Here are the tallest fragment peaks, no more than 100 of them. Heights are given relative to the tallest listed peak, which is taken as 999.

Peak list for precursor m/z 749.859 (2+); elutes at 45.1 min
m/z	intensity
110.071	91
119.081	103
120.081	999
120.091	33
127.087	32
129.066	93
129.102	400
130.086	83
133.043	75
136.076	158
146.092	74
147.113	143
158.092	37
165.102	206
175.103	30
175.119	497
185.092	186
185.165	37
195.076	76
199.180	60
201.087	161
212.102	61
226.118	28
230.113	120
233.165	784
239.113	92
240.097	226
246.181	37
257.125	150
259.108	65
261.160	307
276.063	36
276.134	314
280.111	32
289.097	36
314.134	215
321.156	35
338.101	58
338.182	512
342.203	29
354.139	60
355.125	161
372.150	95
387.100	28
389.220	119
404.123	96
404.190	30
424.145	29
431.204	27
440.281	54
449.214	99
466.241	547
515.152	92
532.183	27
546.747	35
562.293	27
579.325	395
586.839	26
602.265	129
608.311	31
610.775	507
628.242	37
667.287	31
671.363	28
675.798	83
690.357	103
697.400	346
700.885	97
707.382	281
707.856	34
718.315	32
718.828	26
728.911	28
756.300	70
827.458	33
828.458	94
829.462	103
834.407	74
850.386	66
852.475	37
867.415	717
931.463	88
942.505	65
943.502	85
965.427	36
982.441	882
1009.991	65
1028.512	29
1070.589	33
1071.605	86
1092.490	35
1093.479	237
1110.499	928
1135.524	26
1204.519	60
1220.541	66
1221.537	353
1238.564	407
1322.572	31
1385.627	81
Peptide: IFQQDC[+57.0215]QLQYR
Match probability: 99%
Mods: carbamidomethylation on C6
Intensity explained: 66%
Cleavages seen: 10 of 10
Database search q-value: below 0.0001
Protein: Piwi (DPMN_150059, A0A9D4J1P3)
Protein positions: 528-538
Organism: Dreissena polymorpha
Neutral mass: 1497.703 Da
Residues the ladder does not order: none
Marked peaks: 175.119 y1 +R; 338.182 y2 +Y; 466.241 y3 +Q; 579.325 y4 +L; 707.382 y5 +Q; 867.415 y6 +C[+57.0215]; 982.441 y7 +D; 1110.499 y8 +Q; 1238.564 y9 +Q; 1385.627 y10 +F; 261.160 b2 +IF; 389.220 b3 +Q; 158.092 y1-NH3; 321.156 y2-NH3; 449.214 y3-NH3; 562.293 y4-NH3; 690.357 y5-NH3; 850.386 y6-NH3; 1092.490 y8-H2O; 1093.479 y8-NH3; 546.747 y8-H2O(2+); 1220.541 y9-H2O; 1221.537 y9-NH3; 610.775 y9-H2O(2+); 233.165 a2; 257.125 int. QQ; 276.063 int. DC[+57.0215]; 276.134 int. FQ; 289.097 int. C[+57.0215]Q; 372.150 int. QQD; 404.123 int. QDC[+57.0215]; 404.190 int. FQQ; 532.183 int. QQDC[+57.0215]; 120.081 Imm-F; 133.043 Imm-C(cam); 136.076 Imm-Y

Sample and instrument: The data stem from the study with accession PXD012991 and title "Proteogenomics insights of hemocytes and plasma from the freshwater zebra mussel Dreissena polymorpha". Sample organism: Dreissena polymorpha. Proteins were subjected to digestion with trypsin. The spectra were recorded on Q Exactive.